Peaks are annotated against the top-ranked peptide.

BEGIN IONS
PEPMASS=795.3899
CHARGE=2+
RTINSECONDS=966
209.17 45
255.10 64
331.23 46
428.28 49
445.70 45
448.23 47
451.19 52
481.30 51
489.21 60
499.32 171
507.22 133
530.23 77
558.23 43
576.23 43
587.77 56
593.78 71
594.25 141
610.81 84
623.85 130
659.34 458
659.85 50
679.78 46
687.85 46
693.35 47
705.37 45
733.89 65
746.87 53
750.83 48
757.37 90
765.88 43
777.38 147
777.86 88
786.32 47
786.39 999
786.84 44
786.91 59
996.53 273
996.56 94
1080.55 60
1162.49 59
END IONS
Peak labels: {"255.10": "b2-H2O", "331.23": "y3", "428.28": "y4", "489.21": "b4-H2O", "499.32": "y5", "507.22": "b4", "576.23": "b5-H2O", "594.25": "b5", "610.81": "y12 2+", "659.34": "y13 2+", "786.39": "p-H2O 2+", "996.53": "y10", "1162.49": "b11"}
Best candidate: (+42.01)-ETPHSPGVEDAPIAK
P(correct): 0.85
Lower-ranked matches: n/a
Modifications: acetylation on the N-terminus
Elemental formula: C69H108N18O25
Bonds covered: 7 of 14
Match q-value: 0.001
Protein: LIM domain and actin-binding protein 1 (LIMA1, Q9UHB6)
Organism: Homo sapiens
Precursor neutral mass: 1588.765 Da
Order taken from the database: E1-T2, P6-D10, I13-K15

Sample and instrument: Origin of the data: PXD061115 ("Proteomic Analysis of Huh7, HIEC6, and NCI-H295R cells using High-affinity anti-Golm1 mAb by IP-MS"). The sample was obtained from Homo sapiens. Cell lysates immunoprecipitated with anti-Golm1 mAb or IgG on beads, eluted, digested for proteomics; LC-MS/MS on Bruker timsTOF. Sample details: strain: HIEC-6; treatment: anti-Golm1 (GP73) antibody pull-down; extract: immunoprecipitation. Digestion protease: trypsin. Source instrument: Bruker Daltonics timsTOF series.